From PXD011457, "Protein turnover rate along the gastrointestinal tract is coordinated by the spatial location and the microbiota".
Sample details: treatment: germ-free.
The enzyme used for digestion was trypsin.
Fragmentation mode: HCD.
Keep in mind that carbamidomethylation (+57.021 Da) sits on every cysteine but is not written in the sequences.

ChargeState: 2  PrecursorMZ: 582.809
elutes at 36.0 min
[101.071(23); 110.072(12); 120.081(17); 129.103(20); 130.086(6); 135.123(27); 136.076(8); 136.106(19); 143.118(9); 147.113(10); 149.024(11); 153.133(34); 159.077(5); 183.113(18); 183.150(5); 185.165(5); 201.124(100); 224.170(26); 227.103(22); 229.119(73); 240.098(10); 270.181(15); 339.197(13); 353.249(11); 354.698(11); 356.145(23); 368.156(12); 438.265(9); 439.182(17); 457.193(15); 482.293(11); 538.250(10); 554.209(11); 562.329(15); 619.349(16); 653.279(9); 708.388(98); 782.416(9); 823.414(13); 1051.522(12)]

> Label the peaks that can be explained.
135.123 y1-18; 136.106 y1-17; 153.133 y1; 201.124 a2; 227.103 int(PE); 229.119 b2; 353.249 y3; 354.698 y6^2+; 356.145 int(PEE); 457.193 int(PEET); 482.293 y4; 708.388 y6; 823.414 y7; 1051.522 y9

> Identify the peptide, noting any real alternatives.
1) IDIDPEETVK[Label:13C(6)] (99%)

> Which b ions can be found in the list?
b2.